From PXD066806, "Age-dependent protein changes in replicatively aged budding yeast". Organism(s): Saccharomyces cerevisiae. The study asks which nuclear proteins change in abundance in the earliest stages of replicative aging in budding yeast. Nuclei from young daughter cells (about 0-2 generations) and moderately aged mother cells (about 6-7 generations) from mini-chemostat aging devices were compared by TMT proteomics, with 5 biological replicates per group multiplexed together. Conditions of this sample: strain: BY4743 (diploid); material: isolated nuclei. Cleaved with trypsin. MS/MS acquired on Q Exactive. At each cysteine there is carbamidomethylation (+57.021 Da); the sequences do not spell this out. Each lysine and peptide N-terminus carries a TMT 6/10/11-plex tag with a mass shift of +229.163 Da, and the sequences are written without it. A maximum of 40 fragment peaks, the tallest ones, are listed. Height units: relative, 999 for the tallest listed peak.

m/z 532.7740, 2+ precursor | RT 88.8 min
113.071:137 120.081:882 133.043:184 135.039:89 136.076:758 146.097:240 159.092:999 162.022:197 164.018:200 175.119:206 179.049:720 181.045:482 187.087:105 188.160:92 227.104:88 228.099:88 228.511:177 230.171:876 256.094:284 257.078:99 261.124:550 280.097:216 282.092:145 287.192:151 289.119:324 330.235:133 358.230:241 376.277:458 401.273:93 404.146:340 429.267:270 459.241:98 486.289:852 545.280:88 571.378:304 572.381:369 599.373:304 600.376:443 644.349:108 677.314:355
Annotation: y1 at 179.049 | y2 at 280.097 | b1 at 287.192 | b2 at 358.230 | b3 at 429.267 | b4 at 486.289 | b5 at 599.373 | a2 at 330.235 | a3 at 401.273 | a5 at 571.378 | imm(C(cam)) at 133.043 | imm(W) at 159.092 | intact tag at 230.171
Putative peptide: GAAGIWTC (confident, 99%)
Monoisotopic mass: 1063.5324 Da
Precursor error: +1.0 ppm
Explained intensity: 42%
From protein: Large ribosomal subunit protein eL43A (RPL43A, P0CX25)
Position in protein: 50-57
Protein's organism: Saccharomyces cerevisiae
Precursor neutral mass: 1063.533 Da
Specificity: one end was not made by the enzyme
Residues the ladder does not order: none